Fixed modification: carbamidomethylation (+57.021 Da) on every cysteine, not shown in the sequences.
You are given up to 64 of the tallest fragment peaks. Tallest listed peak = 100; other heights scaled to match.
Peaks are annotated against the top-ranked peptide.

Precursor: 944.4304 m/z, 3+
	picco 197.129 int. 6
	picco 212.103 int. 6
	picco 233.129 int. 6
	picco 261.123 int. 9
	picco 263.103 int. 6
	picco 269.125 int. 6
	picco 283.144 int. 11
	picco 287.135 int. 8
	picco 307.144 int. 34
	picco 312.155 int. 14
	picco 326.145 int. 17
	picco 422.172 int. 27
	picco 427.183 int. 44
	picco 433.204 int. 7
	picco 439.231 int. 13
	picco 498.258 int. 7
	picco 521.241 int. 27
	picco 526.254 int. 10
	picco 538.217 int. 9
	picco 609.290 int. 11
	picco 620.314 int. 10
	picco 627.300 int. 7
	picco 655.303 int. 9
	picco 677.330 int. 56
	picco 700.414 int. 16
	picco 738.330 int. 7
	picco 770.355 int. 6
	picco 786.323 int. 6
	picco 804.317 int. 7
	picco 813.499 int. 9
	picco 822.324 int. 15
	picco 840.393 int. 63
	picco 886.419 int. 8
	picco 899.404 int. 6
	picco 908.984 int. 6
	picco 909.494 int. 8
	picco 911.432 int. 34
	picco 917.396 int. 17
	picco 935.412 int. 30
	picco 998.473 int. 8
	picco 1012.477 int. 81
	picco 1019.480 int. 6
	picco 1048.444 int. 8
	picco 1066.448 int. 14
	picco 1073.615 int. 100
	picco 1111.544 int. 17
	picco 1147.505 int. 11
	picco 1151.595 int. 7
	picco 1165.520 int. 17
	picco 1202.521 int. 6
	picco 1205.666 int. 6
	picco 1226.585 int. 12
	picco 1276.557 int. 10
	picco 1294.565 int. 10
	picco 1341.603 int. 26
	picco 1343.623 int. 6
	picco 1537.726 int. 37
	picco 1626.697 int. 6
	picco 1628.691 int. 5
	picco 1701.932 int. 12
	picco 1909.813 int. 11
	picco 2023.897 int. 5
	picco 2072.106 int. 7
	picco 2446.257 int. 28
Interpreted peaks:
197.13,int(PV)
261.12,y4^2
263.10,b2
307.14,y2
312.16,int(PVD)
422.17,y3
427.18,int(PVDD)
521.24,y4
526.25,int(PVDDV)
620.31,y5
627.30,int(PVDDVT)
677.33,y6
804.32,b8-H2O
822.32,b8
840.39,y7
911.43,y8
917.40,b9-H2O
935.41,b9
1012.48,y9
1048.44,b10-H2O
1066.45,b10
1111.54,y10
1147.51,b11-H2O
1165.52,b11
1226.59,y11
1276.56,b12-H2O
1294.57,b12
1341.60,y12
1537.73,y14
Best match: FDETGSGQIMVEPVDDVTAYGVVDCK
Confidence: 99%
Alternative assignments: none found
PTMs: only the fixed ones
Backbone bonds with an ion: 17 of 25
From protein: UTP--glucose-1-phosphate uridylyltransferase (galU, A0A7H8UG95)
Species: Enterobacter cloacae
Observed mass: 2830.269 Da
Residues whose order the peaks leave open: F1-D2, E3-Q8, P13-V14, C25-K26

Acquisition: This sample is of Enterobacter cloacae origin. Experimental condition: strain: ATCC 23355; material: cell lysate; extract: streptavidin enrichment of click-labelled proteins. enzyme=trypsin. Data acquired on Q Exactive Plus. Note that fragments of known charge are reported as if singly charged.